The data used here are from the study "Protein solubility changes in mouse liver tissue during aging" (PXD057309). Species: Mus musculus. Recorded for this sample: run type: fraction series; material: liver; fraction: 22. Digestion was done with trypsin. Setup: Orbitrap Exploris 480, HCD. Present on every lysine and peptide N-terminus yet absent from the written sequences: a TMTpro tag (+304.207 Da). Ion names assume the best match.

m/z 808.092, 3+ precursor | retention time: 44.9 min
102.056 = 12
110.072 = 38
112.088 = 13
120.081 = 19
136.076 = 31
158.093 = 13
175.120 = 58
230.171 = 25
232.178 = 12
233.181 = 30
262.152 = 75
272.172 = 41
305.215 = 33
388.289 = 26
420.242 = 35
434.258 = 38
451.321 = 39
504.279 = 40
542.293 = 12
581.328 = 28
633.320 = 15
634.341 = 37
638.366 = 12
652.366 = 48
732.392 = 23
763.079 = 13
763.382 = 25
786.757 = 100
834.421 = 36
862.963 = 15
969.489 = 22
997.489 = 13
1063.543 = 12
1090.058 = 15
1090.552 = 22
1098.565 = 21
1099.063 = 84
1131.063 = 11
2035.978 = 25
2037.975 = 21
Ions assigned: 102.056 E immonium, 112.088 R-NH3 immonium, 136.076 Y immonium, 158.093 y1-NH3, 175.120 y1, 262.152 y2, 305.215 whole tag, 420.242 b1, 504.279 y4, 633.320 y5, 634.341 b3, 732.392 y6, 763.382 b4, 786.757 prec-CH4SO³⁺, 834.421 b5, 969.489 a6, 997.489 b6
Assignment: DVDEAYM(+15.99)NKVELESR - 0.99
Elemental formula: C91[13C]14H170N22[15N]4O36S
Explained intensity: 49%
Bond coverage: 10 of 14
Protein match: Keratin, type II cytoskeletal 8 (Krt8, P11679)
Protein's organism: Mus musculus
Precursor neutral mass: 2421.254 Da